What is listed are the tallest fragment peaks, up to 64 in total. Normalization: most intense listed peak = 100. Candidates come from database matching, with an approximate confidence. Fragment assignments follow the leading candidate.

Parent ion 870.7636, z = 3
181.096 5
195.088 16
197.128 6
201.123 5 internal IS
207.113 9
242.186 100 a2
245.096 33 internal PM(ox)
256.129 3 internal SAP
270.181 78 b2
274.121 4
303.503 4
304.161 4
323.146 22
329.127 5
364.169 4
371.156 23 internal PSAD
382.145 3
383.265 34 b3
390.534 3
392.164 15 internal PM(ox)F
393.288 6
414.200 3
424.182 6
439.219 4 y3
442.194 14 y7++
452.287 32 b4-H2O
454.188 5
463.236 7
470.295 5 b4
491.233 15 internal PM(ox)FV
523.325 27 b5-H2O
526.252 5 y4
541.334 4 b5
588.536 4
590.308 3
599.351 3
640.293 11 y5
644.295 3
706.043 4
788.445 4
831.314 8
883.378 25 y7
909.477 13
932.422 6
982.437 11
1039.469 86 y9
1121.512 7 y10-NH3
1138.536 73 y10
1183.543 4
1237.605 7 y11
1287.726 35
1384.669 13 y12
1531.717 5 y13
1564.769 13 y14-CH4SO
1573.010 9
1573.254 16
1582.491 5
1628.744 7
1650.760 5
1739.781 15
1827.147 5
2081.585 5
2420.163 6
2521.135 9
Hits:
1. (cam)-VIISAPSADAPM(ox)FVVGVNENSYEK: moderate, 65%
2. (cam)-VIISAPSADAP(ox)MFVVGVNENSYEK: very low, 5%

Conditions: Sample species: Schistosoma mansoni. The sample: material: esophageal fragment; time: adult, 45 days after mouse infection. Digest: trypsin.